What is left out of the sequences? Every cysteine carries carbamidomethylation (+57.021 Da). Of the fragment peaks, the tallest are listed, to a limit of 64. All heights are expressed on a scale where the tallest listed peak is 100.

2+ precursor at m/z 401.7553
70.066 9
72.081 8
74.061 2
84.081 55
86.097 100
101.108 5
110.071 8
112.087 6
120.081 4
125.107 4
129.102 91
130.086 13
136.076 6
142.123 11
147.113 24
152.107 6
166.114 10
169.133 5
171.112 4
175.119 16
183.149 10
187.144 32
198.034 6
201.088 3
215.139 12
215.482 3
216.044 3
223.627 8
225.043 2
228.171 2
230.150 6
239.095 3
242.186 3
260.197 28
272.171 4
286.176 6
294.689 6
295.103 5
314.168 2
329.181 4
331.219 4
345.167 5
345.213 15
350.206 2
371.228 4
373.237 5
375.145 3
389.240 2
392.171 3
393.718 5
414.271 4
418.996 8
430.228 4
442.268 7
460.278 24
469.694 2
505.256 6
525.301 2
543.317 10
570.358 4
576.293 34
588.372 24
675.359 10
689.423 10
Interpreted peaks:
147.11: y1
260.20: y2
389.24: y3
460.28: y4
588.37: y5
294.69: y5^2
689.42: y6
345.21: y6^2
215.14: b2
414.27: b4
543.32: b5
129.10: y1-H2O
130.09: y1-NH3
242.19: y2-H2O
371.23: y3-H2O
442.27: y4-H2O
570.36: y5-H2O
286.18: y5-NH3^2
525.30: b5-H2O
187.14: a2
201.09: int AE
230.15: int TK
329.18: int KAE
430.23: int TKAE
74.06: immonium T
84.08: immonium K-NH3
86.10: immonium L/I
101.11: immonium K
Likeliest peptide: LTKAELK
ID confidence: 99%
Mods: none
Error: +0.1 ppm
Explained intensity: 68%
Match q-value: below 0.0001
Source protein: Pyruvate dehydrogenase E1 component (aceE, Q0RFQ0)
Protein positions: 432-438
Order not fixed by the main ion series: none

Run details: The analysed material came from Frankia alni ACN14a. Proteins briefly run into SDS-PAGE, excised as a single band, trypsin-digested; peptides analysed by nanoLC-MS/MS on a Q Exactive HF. Recorded for this sample: strain: ACN14a. The digest was prepared with trypsin.